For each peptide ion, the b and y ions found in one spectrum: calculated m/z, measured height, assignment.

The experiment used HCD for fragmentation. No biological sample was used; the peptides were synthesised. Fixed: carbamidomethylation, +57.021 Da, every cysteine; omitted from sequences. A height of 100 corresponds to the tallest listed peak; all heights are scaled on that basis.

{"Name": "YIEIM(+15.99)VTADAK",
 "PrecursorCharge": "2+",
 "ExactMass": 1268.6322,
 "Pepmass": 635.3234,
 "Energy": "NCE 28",
 "masses": [147.113, 218.150, 277.155, 333.177, 376.186, 404.214, 406.197, 432.728, 497.250, 505.262, 519.281, 553.792, 604.330, 666.317, 751.365, 765.385, 864.450, 866.433, 937.470, 993.492, 1052.497, 1106.576],
 "heights": [3, 13, 45, 5, 3, 8, 26, 5, 3, 20, 4, 6, 19, 3, 35, 2, 34, 1, 1, 100, 2, 6],
 "annotation": ["y1+", "y2+", "b2+", "y3+", "y7++", "y4+", "b3+", "y8++", "y9++", "y5+", "b4+", "y10++", "y6+", "b5+", "y7+", "b6+", "y8+", "b7+", "b8+", "y9+", "b9+", "y10+"]}

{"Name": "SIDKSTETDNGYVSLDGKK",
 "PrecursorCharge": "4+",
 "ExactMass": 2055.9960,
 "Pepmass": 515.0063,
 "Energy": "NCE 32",
 "masses": [147.113, 201.123, 275.208, 280.674, 324.190, 332.229, 373.724, 399.203, 447.256, 455.256, 483.766, 540.788, 560.340, 574.757, 598.301, 619.634, 632.325, 647.372, 648.825, 746.441, 807.386, 909.504, 966.525, 1148.507],
 "heights": [27, 34, 4, 4, 8, 18, 8, 4, 31, 5, 7, 10, 21, 14, 7, 6, 11, 100, 12, 53, 5, 7, 11, 6],
 "annotation": ["y1+", "b2+", "y2+", "y5++", "y6++", "y3+", "y7++", "y11+++", "y4+", "y8++", "y9++", "y10++", "y5+", "b11++", "y11++", "y17+++", "b6+", "y6+", "y12++", "y7+", "y15++", "y8+", "y9+", "b11+"]}

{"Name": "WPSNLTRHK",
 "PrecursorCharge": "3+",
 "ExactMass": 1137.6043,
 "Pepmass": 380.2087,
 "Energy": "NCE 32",
 "masses": [147.113, 271.164, 284.139, 284.172, 327.706, 384.727, 428.243, 440.273, 476.770, 485.214, 496.757, 541.320, 654.405, 768.448, 855.480],
 "heights": [28, 2, 2, 18, 6, 12, 31, 20, 60, 1, 3, 72, 36, 57, 100],
 "annotation": ["y1+", "y4++", "b2+", "y2+", "y5++", "y6++", "y7++", "y3+", "y8++", "b4+", "b8++", "y4+", "y5+", "y6+", "y7+"]}

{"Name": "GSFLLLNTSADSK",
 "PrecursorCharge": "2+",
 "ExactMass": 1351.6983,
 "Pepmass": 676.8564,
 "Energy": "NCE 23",
 "masses": [145.061, 147.113, 234.145, 292.129, 349.172, 405.213, 418.211, 420.209, 474.753, 507.241, 518.297, 531.295, 604.830, 608.289, 631.381, 648.346, 722.332, 745.424, 835.416, 846.472, 933.504, 948.500, 1004.541, 1061.584, 1119.568, 1206.600, 1208.652],
 "heights": [1, 3, 11, 23, 8, 46, 1, 9, 2, 13, 46, 7, 15, 17, 23, 1, 69, 3, 100, 4, 2, 68, 1, 15, 3, 1, 1],
 "annotation": ["b2+", "y1+", "y2+", "b3+", "y3+", "b4+", "y8++", "y4+", "y9++", "y5+", "b5+", "y10++", "y11++", "y6+", "b6+", "y12++", "y7+", "b7+", "y8+", "b8+", "b9+", "y9+", "b10+", "y10+", "b11+", "b12+", "y11+"]}

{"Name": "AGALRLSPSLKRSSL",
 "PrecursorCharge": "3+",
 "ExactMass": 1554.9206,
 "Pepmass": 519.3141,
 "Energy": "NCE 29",
 "masses": [129.066, 132.102, 200.103, 219.134, 235.148, 291.690, 295.685, 306.166, 313.187, 335.206, 352.227, 383.732, 395.743, 427.248, 444.269, 462.267, 469.288, 483.790, 487.785, 544.327, 582.372, 590.362, 622.378, 625.888, 669.404, 678.920, 703.446, 712.920, 714.438, 742.949, 790.478, 853.489, 887.531, 966.573, 974.563, 1087.647],
 "heights": [23, 8, 9, 3, 4, 4, 13, 1, 1, 22, 21, 10, 4, 10, 68, 22, 11, 1, 10, 6, 10, 67, 12, 4, 61, 27, 32, 9, 49, 100, 31, 25, 26, 8, 3, 1],
 "annotation": ["b2+", "y1+", "b3+", "y2+", "b5++", "b6++", "y5++", "y3+", "b4+", "b7++", "y6++", "b8++", "y7++", "b9++", "y8++", "y4+", "b5+", "b10++", "y9++", "y10++", "b6+", "y5+", "y11++", "b12++", "b7+", "y12++", "y6+", "b14++", "y13++", "y14++", "y7+", "b9+", "y8+", "b10+", "y9+", "y10+"]}

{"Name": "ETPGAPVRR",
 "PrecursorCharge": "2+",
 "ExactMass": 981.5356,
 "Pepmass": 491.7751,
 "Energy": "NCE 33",
 "masses": [175.119, 231.098, 264.174, 299.693, 328.204, 376.730, 427.254, 430.288, 456.209, 527.341, 598.378, 655.400, 752.453, 808.431],
 "heights": [13, 4, 3, 2, 1, 100, 26, 1, 1, 11, 1, 6, 16, 4],
 "annotation": ["y1+", "b2+", "y4++", "y5++", "y6++", "y7++", "y8++", "y3+", "b5+", "y4+", "y5+", "y6+", "y7+", "b8+"]}